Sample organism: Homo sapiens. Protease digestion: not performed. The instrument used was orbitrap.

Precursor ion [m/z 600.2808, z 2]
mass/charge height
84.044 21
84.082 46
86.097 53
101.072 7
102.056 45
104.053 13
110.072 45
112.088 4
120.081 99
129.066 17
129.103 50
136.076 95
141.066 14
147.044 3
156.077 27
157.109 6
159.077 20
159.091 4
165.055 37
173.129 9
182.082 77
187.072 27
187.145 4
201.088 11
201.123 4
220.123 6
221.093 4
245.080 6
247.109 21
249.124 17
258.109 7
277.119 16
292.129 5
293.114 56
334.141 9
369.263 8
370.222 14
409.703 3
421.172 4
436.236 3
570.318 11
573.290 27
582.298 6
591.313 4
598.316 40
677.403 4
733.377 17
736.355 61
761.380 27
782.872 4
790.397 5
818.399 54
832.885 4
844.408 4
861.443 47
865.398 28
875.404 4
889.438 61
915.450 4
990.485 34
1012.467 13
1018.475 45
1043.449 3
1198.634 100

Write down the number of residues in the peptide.
The peptide is 10 residues long.

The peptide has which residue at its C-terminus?
Y = tyrosine.

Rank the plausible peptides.
RVNPMYGAEY
Confidence: very strong

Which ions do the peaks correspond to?
E-H2O immonium (84.044) | E immonium (102.056) | M immonium (104.053) | R-NH3 immonium (112.088) | Y immonium (136.076) | y1 (182.082) | GAE internal (258.109) | YGA internal (292.129) | y2-H2O (293.114) | b3 (370.222) | b7^2+ (409.703) | y4-H2O (421.172) | a5 (570.318) | b5 (598.316) | b6 (761.380) | b7 (818.399) | a8 (861.443) | b8 (889.438) | a9 (990.485) | b9 (1018.475) | y9 (1043.449)

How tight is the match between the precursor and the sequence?
The calculated m/z is 600.2793, so the error is +2.5 ppm.

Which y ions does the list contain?
y1 and y9.

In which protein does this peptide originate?
Chondroitin sulfate synthase 1 (CHSY1, Q86X52), residues 438 to 447.